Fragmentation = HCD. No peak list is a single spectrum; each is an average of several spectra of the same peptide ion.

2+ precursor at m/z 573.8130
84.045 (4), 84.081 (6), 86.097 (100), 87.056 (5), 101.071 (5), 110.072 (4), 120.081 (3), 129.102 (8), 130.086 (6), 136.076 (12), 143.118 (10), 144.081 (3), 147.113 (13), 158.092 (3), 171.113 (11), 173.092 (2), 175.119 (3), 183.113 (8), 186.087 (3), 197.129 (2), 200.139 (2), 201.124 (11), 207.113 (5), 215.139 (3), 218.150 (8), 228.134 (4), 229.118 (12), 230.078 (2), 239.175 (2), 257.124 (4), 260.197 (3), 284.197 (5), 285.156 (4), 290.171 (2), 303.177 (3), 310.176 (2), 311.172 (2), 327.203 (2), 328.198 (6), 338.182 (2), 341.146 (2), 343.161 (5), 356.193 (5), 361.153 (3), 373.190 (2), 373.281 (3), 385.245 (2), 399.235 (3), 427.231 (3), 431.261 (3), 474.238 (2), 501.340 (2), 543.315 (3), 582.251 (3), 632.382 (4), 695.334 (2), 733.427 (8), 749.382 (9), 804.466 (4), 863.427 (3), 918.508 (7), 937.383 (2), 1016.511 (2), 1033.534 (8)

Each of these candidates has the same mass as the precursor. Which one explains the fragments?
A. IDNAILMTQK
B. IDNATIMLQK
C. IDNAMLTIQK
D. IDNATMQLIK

It is D, IDNATMQLIK. Matched b and y ions stand at 7 for A, 8 for B, 7 for C and 11 for D.

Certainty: secure
Matched peaks: [(84.05, "immonium Q-17"), (84.08, "immonium K-17"), (86.10, "immonium L/I"), (87.06, "immonium N"), (101.07, "immonium Q"), (129.10, "y1-18"), (130.09, "y1-17"), (147.11, "y1"), (158.09, "internal NA-28"), (173.09, "internal AT"), (186.09, "internal NA"), (201.12, "a2"), (229.12, "b2"), (230.08, "internal DN"), (260.20, "y2"), (343.16, "b3"), (361.15, "internal TMQ"), (373.19, "internal MQL"), (373.28, "y3"), (474.24, "internal TMQL"), (501.34, "y4"), (632.38, "y5"), (733.43, "y6"), (804.47, "y7"), (918.51, "y8"), (1016.51, "y9-17"), (1033.53, "y9")]